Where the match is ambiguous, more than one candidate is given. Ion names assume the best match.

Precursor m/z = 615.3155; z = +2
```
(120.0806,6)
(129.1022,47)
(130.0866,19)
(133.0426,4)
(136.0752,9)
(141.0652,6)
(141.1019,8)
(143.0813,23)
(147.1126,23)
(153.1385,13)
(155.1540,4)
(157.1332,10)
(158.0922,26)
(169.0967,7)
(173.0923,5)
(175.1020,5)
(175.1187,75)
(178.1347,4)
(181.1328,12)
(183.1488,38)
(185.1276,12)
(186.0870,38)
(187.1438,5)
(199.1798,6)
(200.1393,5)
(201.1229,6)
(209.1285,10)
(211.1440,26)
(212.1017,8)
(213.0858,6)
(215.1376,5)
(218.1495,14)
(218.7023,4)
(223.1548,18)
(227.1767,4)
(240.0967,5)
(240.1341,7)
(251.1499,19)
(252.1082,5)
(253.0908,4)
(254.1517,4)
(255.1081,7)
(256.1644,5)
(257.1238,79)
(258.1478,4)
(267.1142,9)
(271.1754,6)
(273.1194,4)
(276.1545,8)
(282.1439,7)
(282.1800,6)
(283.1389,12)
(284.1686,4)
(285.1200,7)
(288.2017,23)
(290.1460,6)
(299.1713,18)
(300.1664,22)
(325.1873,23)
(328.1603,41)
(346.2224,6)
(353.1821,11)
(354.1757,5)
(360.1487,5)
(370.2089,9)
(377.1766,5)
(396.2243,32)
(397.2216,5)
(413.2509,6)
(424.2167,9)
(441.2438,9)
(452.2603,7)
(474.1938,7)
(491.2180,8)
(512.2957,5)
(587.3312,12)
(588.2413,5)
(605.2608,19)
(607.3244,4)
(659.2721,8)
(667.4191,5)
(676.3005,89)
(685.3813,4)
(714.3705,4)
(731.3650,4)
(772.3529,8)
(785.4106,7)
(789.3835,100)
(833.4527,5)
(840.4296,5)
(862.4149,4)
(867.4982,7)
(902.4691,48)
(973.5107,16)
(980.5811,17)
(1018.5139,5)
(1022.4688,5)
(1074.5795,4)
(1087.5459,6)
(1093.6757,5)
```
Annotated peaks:
175.1187,y1
290.1460,y2
377.1766,y3
491.2180,y4
605.2608,y5
676.3005,y6
789.3835,y7
902.4691,y8
973.5107,y9
1087.5459,y10
143.0813,b2
257.1238,b3
328.1603,b4
441.2438,b5
158.0922,y1-NH3
273.1194,y2-NH3
360.1487,y3-NH3
474.1938,y4-NH3
588.2413,y5-NH3
659.2721,y6-NH3
772.3529,y7-NH3
240.0967,b3-NH3
424.2167,b5-NH3
300.1664,a4
413.2509,a5
157.1332,AL-CO internal
185.1276,AL internal
186.0870,AN internal
199.1798,LI-CO internal
227.1767,LI internal
299.1713,NAL internal
370.2089,ANAL internal
Peptide matches:
- AANALIANNSDR (confidence 99%)
Modified residues: none | Chemical formula: C49H84N18O19 | Monoisotopic mass: 1228.6160 Da | Mass error: +0.4 ppm | Explained intensity: 53% | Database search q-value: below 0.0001 | Protein: DNA helicase II (uvrD, B4F1Y1) | Location: 292-303 | Species: Proteus mirabilis | Residues whose order the peaks leave open: none

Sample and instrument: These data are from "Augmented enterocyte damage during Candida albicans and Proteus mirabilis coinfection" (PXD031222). Species listed for the study: Candida albicans and Proteus mirabilis HI4320. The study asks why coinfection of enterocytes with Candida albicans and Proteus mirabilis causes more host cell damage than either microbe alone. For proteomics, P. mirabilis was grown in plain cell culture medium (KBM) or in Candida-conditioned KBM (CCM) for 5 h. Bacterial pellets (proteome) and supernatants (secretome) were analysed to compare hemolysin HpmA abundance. Recorded for this sample: strain: HI4320; medium: KBM cell culture medium; treatment: none (unconditioned medium); time: 5 h. Digestion of the proteins employed trypsin. The instrument in this experiment was Q Exactive HF.